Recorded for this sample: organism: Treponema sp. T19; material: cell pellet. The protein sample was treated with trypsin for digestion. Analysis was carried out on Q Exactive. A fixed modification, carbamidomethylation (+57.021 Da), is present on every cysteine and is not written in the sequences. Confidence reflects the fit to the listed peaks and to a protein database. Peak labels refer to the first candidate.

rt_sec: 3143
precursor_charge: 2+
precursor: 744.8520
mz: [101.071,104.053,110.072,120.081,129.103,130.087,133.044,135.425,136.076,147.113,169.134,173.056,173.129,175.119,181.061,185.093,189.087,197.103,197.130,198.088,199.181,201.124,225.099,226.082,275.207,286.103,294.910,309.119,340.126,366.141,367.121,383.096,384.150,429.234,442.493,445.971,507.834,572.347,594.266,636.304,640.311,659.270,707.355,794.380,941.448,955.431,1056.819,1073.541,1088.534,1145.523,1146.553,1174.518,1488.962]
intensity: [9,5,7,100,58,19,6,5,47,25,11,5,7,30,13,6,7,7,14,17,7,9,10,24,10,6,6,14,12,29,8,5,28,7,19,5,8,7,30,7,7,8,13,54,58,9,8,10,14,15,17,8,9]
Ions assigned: immonium F 120.081 | y8+ 941.448 | y7+ 794.380 | y5+ 594.266 | y1+ 175.119 | b4-NH3+ 384.150 | b2-NH3+ 226.082 | y10+ 1145.523 | y9+ 1088.534 | y6+ 707.355 | b2-H2O+ 225.099 | internal SI 201.124 | a1+ 101.071 | internal SI-CO 173.129 | internal ST 189.087 | immonium C(cam) 133.044
Leading candidate: QNTGFFSIASTCR - 99%
PTMs: only the fixed ones
Formula: C63H97N19O21S
Theoretical neutral mass: 1487.6827 Da
Precursor error: +4.5 ppm
Share of listed intensity explained: 47%
Bonds covered: 7 of 12
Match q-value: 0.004
Measured neutral mass: 1487.689 Da
Order not shown by the fragments: Q1-T3, A9-C12